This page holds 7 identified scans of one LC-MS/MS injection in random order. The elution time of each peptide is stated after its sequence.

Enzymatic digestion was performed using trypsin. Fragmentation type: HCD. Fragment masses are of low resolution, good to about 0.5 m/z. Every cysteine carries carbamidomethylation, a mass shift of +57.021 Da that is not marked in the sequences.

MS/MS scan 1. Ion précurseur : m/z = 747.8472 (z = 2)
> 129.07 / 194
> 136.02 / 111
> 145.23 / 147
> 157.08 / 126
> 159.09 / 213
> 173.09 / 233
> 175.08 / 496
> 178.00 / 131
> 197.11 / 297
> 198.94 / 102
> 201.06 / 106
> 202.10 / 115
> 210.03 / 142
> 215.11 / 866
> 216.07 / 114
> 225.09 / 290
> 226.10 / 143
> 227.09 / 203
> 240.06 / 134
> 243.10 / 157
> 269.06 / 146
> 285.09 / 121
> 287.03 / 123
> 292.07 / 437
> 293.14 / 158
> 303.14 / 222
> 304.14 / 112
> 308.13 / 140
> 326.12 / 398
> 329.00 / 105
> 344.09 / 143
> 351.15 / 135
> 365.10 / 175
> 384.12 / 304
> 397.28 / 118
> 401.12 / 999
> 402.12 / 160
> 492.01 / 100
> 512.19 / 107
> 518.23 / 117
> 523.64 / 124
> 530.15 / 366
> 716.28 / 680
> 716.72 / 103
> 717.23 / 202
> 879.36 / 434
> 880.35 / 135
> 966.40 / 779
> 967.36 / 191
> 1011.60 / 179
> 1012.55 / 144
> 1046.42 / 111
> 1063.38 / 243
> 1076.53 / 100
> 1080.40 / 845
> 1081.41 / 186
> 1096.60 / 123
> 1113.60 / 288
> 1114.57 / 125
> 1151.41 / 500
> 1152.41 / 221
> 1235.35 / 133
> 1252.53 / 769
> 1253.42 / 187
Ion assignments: 136.02 imm(Y) | 157.08 y1-H2O | 159.09 imm(W) | 175.08 y1 | 215.11 a2 | 225.09 b2-H2O | 243.10 b2 | 304.14 y2 | 326.12 b3-H2O | 344.09 b3 | 384.12 y3-NH3 | 401.12 y3 | 402.12 y3 M+1 | 512.19 b5-NH3 or y4-H2O | 530.15 y4 | 716.28 y5 | 879.36 y6 | 880.35 y6 M+1 | 966.40 y7 | 967.36 y7 M+1 | 1063.38 y8-NH3 | 1080.40 y8 | 1081.41 y8 M+1 | 1151.41 y9 | 1152.41 y9 M+1 | 1252.53 y10 | 1253.42 y10 M+1
Top candidate: ELTANSYWEPER
Confidence: 99%
Not ruled out: nothing close
Elution time: 46.9 minutes

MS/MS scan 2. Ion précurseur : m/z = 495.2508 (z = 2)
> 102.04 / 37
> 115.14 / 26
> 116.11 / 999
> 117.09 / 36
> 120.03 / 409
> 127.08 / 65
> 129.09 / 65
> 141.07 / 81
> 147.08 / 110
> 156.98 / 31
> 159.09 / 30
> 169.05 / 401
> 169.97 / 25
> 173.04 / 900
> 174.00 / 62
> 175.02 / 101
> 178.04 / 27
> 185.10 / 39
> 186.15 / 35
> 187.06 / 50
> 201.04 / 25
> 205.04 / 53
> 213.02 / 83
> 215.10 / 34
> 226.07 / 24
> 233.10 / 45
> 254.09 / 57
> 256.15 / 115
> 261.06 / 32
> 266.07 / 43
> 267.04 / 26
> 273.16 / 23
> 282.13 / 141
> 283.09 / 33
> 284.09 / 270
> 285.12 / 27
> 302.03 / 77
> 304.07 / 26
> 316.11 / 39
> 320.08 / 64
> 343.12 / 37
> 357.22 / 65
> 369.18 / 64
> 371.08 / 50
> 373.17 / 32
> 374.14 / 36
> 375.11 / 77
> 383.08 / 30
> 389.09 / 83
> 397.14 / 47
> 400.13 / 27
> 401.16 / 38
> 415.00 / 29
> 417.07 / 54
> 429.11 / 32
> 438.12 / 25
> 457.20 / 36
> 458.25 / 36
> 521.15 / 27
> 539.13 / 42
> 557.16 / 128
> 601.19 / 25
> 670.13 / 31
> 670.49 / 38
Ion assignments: 116.11 y1 | 120.03 imm(F) | 147.08 a2 | 156.98 b2-H2O | 173.04 y2 | 175.02 b2 | 256.15 b3-H2O | 320.08 y3 | 371.08 b4-H2O | 389.09 b4 | 557.16 b6 | 601.19 y6
Top candidate: SSVDPAIFGP
Confidence: 99%
Not ruled out: nothing close
Elution time: 58.0 minutes

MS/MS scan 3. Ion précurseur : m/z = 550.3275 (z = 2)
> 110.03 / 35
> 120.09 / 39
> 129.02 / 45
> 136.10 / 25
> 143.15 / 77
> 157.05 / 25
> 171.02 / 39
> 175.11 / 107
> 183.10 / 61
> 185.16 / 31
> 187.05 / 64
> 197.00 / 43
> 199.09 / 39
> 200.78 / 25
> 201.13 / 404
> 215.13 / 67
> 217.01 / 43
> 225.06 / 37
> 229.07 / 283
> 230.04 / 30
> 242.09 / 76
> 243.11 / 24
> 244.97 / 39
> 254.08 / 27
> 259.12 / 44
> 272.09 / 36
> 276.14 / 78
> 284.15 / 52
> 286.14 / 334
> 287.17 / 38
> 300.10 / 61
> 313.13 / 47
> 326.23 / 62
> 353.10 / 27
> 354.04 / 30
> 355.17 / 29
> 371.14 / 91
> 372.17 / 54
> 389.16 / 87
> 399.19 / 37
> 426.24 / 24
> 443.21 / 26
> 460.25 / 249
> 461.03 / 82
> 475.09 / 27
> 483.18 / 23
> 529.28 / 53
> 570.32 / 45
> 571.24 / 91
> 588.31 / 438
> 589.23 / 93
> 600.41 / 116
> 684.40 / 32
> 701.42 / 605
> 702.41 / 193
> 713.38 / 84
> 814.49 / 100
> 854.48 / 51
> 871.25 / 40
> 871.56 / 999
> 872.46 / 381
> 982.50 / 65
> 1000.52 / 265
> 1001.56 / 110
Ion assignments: 157.05 y1-H2O | 175.11 y1 | 201.13 a2 | 229.07 b2 | 259.12 y2-NH3 | 276.14 y2 | 286.14 b3 | 371.14 a4 or y3-H2O | 389.16 y3 | 399.19 b4 | 443.21 y4-NH3 | 460.25 y4 | 570.32 y5-H2O | 571.24 y5-NH3 | 588.31 y5 | 589.23 y5 M+1 | 684.40 y6-NH3 | 701.42 y6 | 702.41 y6 M+1 | 814.49 y7 | 854.48 y8-NH3 | 871.56 y8 | 872.46 y8 M+1 | 982.50 y9-H2O | 1000.52 y9 | 1001.56 y9 M+1
Top candidate: VEGLLQALTR
Confidence: 99%
Not ruled out: nothing close
Elution time: 64.7 minutes

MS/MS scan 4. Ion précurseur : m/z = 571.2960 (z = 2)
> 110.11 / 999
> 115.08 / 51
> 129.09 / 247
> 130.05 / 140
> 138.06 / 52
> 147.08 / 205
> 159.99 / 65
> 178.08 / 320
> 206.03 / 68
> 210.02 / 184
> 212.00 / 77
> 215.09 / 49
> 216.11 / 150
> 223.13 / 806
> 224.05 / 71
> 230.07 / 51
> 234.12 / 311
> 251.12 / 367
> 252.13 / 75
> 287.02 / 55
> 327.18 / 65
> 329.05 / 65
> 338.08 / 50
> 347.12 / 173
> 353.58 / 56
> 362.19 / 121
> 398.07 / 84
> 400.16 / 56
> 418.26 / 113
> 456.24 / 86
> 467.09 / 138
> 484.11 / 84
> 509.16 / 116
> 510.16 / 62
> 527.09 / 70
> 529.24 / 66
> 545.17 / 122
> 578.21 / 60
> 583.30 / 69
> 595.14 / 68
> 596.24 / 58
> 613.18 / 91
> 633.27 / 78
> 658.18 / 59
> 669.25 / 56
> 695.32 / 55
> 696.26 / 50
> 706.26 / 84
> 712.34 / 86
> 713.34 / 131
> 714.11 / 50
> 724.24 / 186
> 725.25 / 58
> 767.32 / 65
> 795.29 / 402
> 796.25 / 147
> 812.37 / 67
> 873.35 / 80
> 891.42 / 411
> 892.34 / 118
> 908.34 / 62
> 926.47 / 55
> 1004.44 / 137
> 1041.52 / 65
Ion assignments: 129.09 y1-H2O | 147.08 y1 | 216.11 y2-H2O | 223.13 a2 | 234.12 y2 | 251.12 b2 | 347.12 y3 | 362.19 b3-H2O | 400.16 y4-H2O | 418.26 y4 | 509.16 b4 | 529.24 y5-NH3 | 578.21 b5-H2O | 596.24 b5 | 633.27 y6 | 706.26 b6-H2O | 724.24 b6 | 725.25 b6 M+1 | 767.32 a7 | 795.29 b7 | 796.25 b7 M+1 | 873.35 y8-H2O | 891.42 y8 | 892.34 y8 M+1 | 908.34 b8 | 1004.44 y9
Top candidate: HIEESQALSK
Confidence: 99%
Not ruled out: nothing close
Elution time: 22.1 minutes

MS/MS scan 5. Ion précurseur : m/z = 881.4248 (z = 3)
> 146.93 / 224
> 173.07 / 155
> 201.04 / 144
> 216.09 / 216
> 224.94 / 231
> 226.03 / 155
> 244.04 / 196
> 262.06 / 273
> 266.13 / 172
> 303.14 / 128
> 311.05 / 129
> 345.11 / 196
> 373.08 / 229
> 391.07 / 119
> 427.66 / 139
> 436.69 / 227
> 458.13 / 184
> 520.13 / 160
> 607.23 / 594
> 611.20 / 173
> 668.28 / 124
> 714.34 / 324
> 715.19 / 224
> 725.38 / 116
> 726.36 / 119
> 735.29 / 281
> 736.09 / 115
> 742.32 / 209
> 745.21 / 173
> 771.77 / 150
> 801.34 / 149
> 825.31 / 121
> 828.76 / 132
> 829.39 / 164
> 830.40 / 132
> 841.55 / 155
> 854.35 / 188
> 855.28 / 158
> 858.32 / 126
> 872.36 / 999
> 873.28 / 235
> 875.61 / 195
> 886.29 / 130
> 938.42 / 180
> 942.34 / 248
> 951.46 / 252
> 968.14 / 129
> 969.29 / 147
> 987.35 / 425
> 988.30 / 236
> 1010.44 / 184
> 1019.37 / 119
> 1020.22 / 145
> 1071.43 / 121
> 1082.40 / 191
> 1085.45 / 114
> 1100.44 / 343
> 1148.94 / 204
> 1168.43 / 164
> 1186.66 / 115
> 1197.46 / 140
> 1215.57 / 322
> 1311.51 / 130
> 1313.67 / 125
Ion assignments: 146.93 y1 | 173.07 a2 | 201.04 b2 | 244.04 y2-H2O | 262.06 y2 | 311.05 b3-H2O | 373.08 y3-H2O | 391.07 y3 | 436.69 y7++ | 458.13 b4 | 520.13 y4 | 607.23 y5 | 714.34 b12++ | 735.29 y6 | 742.32 b6 | 771.77 b13++ | 801.34 a7 | 829.39 b7 | 854.35 y7-H2O | 872.36 y7 | 873.28 y7 M+1 | 875.61 p-H2O+++ | 942.34 b8 | 987.35 y8 | 988.30 y8 M+1 | 1019.37 y17++ | 1071.43 b9 | 1082.40 y9-H2O | 1100.44 y9 | 1168.43 b10-H2O | 1197.46 y10-H2O | 1215.57 y10 | 1311.51 y11-NH3
Top candidate: LSQEFHSLEDKLDLDHKSEEDK
Confidence: 99%
Not ruled out: nothing close
Elution time: 49.7 minutes

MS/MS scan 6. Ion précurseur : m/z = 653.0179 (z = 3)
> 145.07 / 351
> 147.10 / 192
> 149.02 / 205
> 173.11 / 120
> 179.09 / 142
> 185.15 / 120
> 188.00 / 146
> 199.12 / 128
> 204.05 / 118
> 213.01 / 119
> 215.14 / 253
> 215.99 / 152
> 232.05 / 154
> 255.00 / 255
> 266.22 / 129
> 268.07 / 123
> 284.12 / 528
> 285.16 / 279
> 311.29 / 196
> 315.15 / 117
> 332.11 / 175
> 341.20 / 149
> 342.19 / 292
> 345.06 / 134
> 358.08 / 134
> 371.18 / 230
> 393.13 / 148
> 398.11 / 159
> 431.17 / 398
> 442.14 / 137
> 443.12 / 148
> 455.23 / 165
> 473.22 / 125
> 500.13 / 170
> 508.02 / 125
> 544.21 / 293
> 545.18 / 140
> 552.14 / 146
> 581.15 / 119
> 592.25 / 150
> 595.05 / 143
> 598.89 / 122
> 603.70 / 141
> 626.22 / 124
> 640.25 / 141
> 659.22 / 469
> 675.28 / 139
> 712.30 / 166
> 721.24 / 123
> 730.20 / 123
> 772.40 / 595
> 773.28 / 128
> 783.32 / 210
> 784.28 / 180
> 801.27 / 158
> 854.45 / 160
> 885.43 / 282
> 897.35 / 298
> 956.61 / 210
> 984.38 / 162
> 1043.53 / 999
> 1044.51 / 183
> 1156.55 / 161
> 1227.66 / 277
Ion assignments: 145.07 b2 | 147.10 y1 | 204.05 a3 | 232.05 b3 | 284.12 y2 | 332.11 a4 | 431.17 y3 | 473.22 b5 | 544.21 y4 | 545.18 y4 M+1 | 659.22 y5 | 712.30 b7-H2O | 730.20 b7 | 772.40 y6 | 773.28 y6 M+1 | 783.32 b8-H2O | 801.27 b8 | 885.43 y7 | 956.61 y8 | 1043.53 y9 | 1044.51 y9 M+1 | 1156.55 y10 | 1227.66 y11
Top candidate: SGSQLEQAISALIDLFHK
Confidence: 99%
Not ruled out: nothing close
Elution time: 109.4 minutes

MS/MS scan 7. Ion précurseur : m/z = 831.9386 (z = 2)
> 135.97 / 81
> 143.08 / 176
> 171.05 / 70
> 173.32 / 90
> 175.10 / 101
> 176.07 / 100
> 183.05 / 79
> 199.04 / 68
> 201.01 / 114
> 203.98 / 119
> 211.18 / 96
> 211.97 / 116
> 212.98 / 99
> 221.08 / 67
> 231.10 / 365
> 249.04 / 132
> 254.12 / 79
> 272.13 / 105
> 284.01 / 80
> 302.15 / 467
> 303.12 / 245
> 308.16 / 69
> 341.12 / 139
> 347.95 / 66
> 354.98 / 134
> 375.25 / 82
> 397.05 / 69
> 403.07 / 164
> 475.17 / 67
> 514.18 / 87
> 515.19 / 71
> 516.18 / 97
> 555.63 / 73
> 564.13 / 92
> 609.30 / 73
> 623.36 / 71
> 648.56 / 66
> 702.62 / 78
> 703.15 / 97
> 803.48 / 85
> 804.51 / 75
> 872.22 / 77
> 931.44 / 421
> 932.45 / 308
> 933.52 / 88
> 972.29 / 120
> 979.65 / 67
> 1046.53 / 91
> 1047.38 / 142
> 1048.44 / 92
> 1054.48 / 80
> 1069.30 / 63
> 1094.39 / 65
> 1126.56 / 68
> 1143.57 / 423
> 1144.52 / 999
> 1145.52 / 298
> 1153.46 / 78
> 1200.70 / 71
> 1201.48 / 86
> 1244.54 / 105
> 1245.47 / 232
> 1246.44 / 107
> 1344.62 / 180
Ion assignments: 175.10 y1 | 221.08 a2 | 231.10 b2-H2O | 249.04 b2 | 302.15 b3-H2O | 375.25 y3 | 803.48 y7 | 931.44 y9 | 932.45 y9 M+1 | 1046.53 y10 | 1126.56 y11-NH3 | 1143.57 y11 | 1244.54 y12
Top candidate: FTAVTPDGATVEVTVR
Confidence: 98%
Not ruled out: nothing close
Elution time: 56.0 minutes